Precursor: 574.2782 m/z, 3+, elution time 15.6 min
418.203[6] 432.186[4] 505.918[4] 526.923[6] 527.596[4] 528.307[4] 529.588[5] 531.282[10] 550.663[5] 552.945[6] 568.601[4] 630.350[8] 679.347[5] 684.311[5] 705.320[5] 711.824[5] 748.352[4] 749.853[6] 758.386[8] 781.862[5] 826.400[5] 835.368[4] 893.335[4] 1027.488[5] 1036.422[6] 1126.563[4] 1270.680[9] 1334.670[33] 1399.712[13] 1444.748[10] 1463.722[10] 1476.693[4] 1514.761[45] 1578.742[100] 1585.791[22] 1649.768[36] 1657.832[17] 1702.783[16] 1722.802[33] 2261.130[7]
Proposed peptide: AADESERGM(ox)KVIENR [0.99]
Intensity explained: 48% | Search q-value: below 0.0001 | Precursor neutral mass: 1719.813 Da | Order taken from the database: S5-K10, E13-R15
Peaks accounted for:
418.203[6] [y3] 432.186[4] [unassigned] 505.918[4] [unassigned] 526.923[6] [unassigned] 527.596[4] [unassigned] 528.307[4] [unassigned] 529.588[5] [unassigned] 531.282[10] [y4] 550.663[5] [unassigned] 552.945[6] [prec-CH4SO^3+] 568.601[4] [prec-NH3^3+] 630.350[8] [y5] 679.347[5] [unassigned] 684.311[5] [unassigned] 705.320[5] [unassigned] 711.824[5] [unassigned] 748.352[4] [unassigned] 749.853[6] [unassigned] 758.386[8] [unassigned] 781.862[5] [unassigned] 826.400[5] [unassigned] 835.368[4] [unassigned] 893.335[4] [unassigned] 1027.488[5] [unassigned] 1036.422[6] [unassigned] 1126.563[4] [unassigned] 1270.680[9] [y11-CH4SO] 1334.670[33] [y11] 1399.712[13] [y12-CH4SO] 1444.748[10] [unassigned] 1463.722[10] [y12] 1476.693[4] [unassigned] 1514.761[45] [unassigned] 1578.742[100] [y13] 1585.791[22] [unassigned] 1649.768[36] [y14] 1657.832[17] [unassigned] 1702.783[16] [unassigned] 1722.802[33] [unassigned] 2261.130[7] [unassigned]

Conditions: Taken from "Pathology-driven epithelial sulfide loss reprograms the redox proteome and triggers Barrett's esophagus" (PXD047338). Sample origin: Homo sapiens. Conditions of this sample: material: esophageal biopsy. The protease used was trypsin. Recorded on timsTOF Pro 2.